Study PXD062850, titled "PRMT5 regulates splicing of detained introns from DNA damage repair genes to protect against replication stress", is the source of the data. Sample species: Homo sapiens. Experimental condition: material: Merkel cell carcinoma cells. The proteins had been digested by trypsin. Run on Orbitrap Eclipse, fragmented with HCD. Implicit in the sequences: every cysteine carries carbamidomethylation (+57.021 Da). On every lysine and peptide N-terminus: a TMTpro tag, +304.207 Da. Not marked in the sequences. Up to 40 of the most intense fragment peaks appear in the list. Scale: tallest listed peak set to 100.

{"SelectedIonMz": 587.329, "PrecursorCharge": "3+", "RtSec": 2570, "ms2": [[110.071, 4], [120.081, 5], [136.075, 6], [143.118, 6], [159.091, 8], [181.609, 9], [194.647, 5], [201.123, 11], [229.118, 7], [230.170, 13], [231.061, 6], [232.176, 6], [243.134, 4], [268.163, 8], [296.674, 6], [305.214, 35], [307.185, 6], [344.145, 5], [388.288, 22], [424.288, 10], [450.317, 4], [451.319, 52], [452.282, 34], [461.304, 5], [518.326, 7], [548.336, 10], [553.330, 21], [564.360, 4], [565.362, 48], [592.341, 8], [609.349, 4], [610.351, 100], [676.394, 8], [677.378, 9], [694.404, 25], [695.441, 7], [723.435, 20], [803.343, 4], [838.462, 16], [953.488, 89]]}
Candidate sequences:
  FTGIDDLENK, high, 99%
PTMs: only the fixed ones
Formula: C66[13C]14H128N14[15N]4O25
Theoretical neutral mass: 1758.9649 Da
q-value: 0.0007
Protein: Replication protein A 70 kDa DNA-binding subunit (RPA1, P27694)
Position in protein: 302-311
Order taken from the database: none
Fragment assignments:
Imm-F: 120.081
int. ID-CO: 201.123
int. ID: 229.118
int. DD: 231.061
int. LE: 243.134
whole tag: 305.214
int. IDD: 344.145
a1: 424.288
y1: 451.319
b1: 452.282
y2-NH3: 548.336
b2: 553.330
y2: 565.362
b3-H2O: 592.341
b3: 610.351
y3-H2O: 676.394
y3-NH3: 677.378
y3: 694.404
a4: 695.441
b4: 723.435
b5: 838.462
b6: 953.488